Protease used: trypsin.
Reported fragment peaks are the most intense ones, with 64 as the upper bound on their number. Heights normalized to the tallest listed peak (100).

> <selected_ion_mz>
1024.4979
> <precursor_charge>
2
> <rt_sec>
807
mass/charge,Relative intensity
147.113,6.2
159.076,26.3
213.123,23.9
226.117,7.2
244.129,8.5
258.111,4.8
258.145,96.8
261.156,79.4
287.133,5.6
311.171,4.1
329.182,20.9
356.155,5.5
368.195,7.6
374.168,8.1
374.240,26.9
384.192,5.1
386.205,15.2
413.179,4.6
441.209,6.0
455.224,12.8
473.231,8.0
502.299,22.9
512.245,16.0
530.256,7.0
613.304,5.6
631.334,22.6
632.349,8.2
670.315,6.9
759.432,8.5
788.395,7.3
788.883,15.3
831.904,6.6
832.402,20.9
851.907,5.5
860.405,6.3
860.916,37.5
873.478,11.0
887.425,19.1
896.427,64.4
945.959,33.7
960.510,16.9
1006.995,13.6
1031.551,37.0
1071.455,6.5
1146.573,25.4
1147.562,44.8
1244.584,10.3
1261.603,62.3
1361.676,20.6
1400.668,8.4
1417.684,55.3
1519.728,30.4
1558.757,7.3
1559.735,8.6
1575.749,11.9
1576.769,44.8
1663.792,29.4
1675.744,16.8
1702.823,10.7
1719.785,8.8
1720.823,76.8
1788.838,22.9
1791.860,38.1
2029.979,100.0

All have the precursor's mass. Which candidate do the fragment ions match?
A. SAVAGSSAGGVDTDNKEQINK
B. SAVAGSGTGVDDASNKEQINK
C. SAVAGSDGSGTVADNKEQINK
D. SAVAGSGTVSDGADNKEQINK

The answer is B. Matched fragment ions of the b and y series: 18 for A, 22 for B, 18 for C and 19 for D.

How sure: 99%
Assigned peaks:
y1	147.113
y2	261.156
y3	374.240
y4	502.299
y5	631.334
y6	759.432
y7	873.478
y8	960.510
y9	1031.551
y10	1146.573
y11	1261.603
y15	1575.749
y15^2	788.395
y16^2	831.904
y17	1719.785
y17^2	860.405
b2	159.076
b3	258.145
b4	329.182
b5	386.205
b6	473.231
b7	530.256
y2-17	244.129
y11-17	1244.584
y13-17	1400.668
y15-17	1558.757
y17-17^2	851.907
y18-17^2	887.425
b4-18	311.171
b5-18	368.195
b6-18	455.224
b7-18	512.245
b8-18	613.304
b9-18	670.315